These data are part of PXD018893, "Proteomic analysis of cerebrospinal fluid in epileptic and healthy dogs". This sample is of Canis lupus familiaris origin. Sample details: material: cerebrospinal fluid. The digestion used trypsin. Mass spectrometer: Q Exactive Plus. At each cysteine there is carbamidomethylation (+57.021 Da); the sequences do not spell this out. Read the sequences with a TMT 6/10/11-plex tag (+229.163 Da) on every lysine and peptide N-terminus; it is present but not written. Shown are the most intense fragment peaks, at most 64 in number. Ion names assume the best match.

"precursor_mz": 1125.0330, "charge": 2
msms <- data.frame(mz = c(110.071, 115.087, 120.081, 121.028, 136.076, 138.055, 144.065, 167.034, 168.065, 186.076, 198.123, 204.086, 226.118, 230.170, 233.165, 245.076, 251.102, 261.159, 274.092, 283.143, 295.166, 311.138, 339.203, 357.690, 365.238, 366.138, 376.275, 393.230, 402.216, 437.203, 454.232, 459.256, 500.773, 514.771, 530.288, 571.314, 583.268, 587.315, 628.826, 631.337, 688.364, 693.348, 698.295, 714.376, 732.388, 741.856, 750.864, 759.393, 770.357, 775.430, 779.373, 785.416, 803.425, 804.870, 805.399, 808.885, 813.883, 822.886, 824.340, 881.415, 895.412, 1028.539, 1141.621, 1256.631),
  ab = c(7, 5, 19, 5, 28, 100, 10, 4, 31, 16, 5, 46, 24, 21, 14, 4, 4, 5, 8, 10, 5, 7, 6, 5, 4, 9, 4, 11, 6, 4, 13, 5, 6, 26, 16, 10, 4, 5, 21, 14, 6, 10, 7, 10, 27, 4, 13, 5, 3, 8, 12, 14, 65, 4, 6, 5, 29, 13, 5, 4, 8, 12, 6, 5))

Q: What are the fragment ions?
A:
295.166,y_2 +LY
393.230,b_1 +Y
530.288,b_2 +H
631.337,b_3 +T
732.388,b_4 +T
803.425,b_5 +A
1028.539,b_7 +PQ
1141.621,b_8 +L
571.314,b_8++
1256.631,b_9 +D
628.826,b_9++
693.348,b_10++ +E
750.864,b_11++ +D
779.373,b_12++ +G
822.886,b_13++ +S
714.376,b_4-H2O
785.416,b_5-H2O
741.856,b_11-H2O++
770.357,b_12-H2O++
813.883,b_13-H2O++
895.412,b_14-H2O++
365.238,a_1
775.430,a_5
198.123,internal PQ-CO
226.118,internal PQ
233.165,internal FL-CO
245.076,internal DE
251.102,internal SY
261.159,internal FL
283.143,internal YF-CO
311.138,internal YF
339.203,internal PQL
454.232,internal PQLD
583.268,internal PQLDE
698.295,internal PQLDED
110.071,immonium H
120.081,immonium F
136.076,immonium Y
230.170,tag ion

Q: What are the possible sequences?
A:
- YHTTAPQLDEDGSYFLY (confidence 99%)